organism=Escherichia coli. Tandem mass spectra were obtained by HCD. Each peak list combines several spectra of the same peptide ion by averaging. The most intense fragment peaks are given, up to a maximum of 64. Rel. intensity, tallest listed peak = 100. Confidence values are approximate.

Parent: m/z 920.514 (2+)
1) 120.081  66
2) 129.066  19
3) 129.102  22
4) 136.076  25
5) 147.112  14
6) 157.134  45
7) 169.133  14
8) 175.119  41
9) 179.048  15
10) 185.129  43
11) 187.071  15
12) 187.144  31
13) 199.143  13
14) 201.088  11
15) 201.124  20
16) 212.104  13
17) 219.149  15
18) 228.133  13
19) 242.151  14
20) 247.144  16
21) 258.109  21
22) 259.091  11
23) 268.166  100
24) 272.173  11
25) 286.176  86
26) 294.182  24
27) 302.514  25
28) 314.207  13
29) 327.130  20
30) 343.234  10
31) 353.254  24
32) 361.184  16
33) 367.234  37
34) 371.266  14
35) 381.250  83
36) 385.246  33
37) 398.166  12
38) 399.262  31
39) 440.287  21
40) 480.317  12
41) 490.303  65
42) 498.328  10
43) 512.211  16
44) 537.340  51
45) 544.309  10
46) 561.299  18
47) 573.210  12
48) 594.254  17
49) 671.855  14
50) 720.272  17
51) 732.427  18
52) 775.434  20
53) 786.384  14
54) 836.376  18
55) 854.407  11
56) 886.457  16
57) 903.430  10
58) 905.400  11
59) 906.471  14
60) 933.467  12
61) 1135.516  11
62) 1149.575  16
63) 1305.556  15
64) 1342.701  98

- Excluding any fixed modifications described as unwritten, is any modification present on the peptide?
  No.

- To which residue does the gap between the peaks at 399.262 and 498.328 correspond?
  The gap is 99.066, which matches valine (V), residue mass 99.068.

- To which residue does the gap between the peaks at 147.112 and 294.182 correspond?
  Delta = 147.070; match: phenylalanine (F) (residue mass 147.068).

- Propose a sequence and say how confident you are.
  * AITIVPNDANVLEPVFK, 99%

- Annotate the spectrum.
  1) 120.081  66 imm(F)
2) 129.066  19 ?
3) 129.102  22 y1-H2O
4) 136.076  25 ?
5) 147.112  14 y1
6) 157.134  45 a2
7) 169.133  14 ?
8) 175.119  41 ?
9) 179.048  15 ?
10) 185.129  43 b2
11) 187.071  15 int DA
12) 187.144  31 ?
13) 199.143  13 ?
14) 201.088  11 ?
15) 201.124  20 ?
16) 212.104  13 int PN
17) 219.149  15 int VF-CO
18) 228.133  13 ?
19) 242.151  14 ?
20) 247.144  16 int VF
21) 258.109  21 ?
22) 259.091  11 ?
23) 268.166  100 b3-H2O
24) 272.173  11 ?
25) 286.176  86 b3
26) 294.182  24 y2
27) 302.514  25 ?
28) 314.207  13 int TIV
29) 327.130  20 int PND
30) 343.234  10 ?
31) 353.254  24 ?
32) 361.184  16 ?
33) 367.234  37 ?
34) 371.266  14 a4
35) 381.250  83 b4-H2O
36) 385.246  33 ?
37) 398.166  12 int PNDA
38) 399.262  31 b4
39) 440.287  21 ?
40) 480.317  12 b5-H2O
41) 490.303  65 y4
42) 498.328  10 b5
43) 512.211  16 int PNDAN
44) 537.340  51 ?
45) 544.309  10 ?
46) 561.299  18 ?
47) 573.210  12 ?
48) 594.254  17 ?
49) 671.855  14 y12++
50) 720.272  17 ?
51) 732.427  18 y6
52) 775.434  20 ?
53) 786.384  14 ?
54) 836.376  18 ?
55) 854.407  11 ?
56) 886.457  16 ?
57) 903.430  10 ?
58) 905.400  11 ?
59) 906.471  14 ?
60) 933.467  12 ?
61) 1135.516  11 ?
62) 1149.575  16 ?
63) 1305.556  15 ?
64) 1342.701  98 y12

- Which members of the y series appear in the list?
  y1, y2, y4, y6 and y12.

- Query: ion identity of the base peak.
  Ion: b3-H2O. m/z: 268.166. Corresponds to the first 3 residues (AIT), charge 1+ after loss of water.

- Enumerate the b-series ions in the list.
  b2, b3, b4 and b5.

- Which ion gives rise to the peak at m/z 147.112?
  The ion at m/z 147.112 is y1, corresponding to the last residue (K), charge 1+.